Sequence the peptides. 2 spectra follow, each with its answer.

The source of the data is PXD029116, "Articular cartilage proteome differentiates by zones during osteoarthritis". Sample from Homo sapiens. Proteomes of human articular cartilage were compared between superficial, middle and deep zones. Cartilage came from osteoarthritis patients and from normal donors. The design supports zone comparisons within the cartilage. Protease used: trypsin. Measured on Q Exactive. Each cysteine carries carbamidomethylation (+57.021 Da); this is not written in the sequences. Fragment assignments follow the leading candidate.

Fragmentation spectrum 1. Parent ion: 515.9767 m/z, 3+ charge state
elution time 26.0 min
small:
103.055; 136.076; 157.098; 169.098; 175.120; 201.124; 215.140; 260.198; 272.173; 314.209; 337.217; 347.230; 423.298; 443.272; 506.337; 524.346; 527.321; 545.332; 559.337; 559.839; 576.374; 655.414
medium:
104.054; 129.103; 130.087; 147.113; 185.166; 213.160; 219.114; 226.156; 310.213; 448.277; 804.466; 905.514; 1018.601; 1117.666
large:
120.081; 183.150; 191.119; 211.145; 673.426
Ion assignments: 104.054 (Imm-M), 120.081 (Imm-F), 129.103 (y1-H2O+), 130.087 (y1-NH3+), 147.113 (y1+), 169.098 (int. AP), 183.150 (int. PI-CO), 185.166 (int. IV-CO), 191.119 (a2+), 201.124 (int. SL), 211.145 (int. PI), 213.160 (int. IV), 215.140 (int. LT), 219.114 (b2+), 226.156 (int. PK), 260.198 (y2+), 310.213 (int. PIV), 314.209 (int. VLT), 337.217 (y6++), 347.230 (y3+), 423.298 (int. PIVL), 443.272 (y12+++), 448.277 (y4+), 524.346 (int. PIVLT), 527.321 (int. PKTSL), 559.337 (y10++), 559.839 (y10++ M+1), 576.374 (y5+), 655.414 (y6-H2O+), 673.426 (y6+), 804.466 (y7+), 905.514 (y8+), 1018.601 (y9+), 1117.666 (y10+)
Candidates:
1. FAPIVLTMPKTSLK (99%)
Elemental formula: C73H124N16O18S | Theoretical neutral mass: 1544.9000 Da | Error: +5.3 ppm

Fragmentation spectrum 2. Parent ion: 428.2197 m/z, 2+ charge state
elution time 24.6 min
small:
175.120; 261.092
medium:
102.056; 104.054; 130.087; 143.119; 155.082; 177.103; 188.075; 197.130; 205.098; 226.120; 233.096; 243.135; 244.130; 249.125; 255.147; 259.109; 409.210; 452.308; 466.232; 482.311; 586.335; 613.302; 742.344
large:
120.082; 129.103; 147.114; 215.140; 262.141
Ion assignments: 102.056 (Imm-E), 120.082 (Imm-F), 129.103 (y1-H2O+), 130.087 (y1-NH3+), 147.114 (y1+), 177.103 (int. FG-CO), 205.098 (int. FG), 215.140 (a2+), 243.135 (b2+), 244.130 (y2-H2O+), 262.141 (y2+), 409.210 (y3+), 466.232 (y4+), 613.302 (y5+), 742.344 (y6+)
Candidates:
1. LEFGFDK (99%)
Elemental formula: C41H58N8O12 | Theoretical neutral mass: 854.4174 Da | Error: +8.7 ppm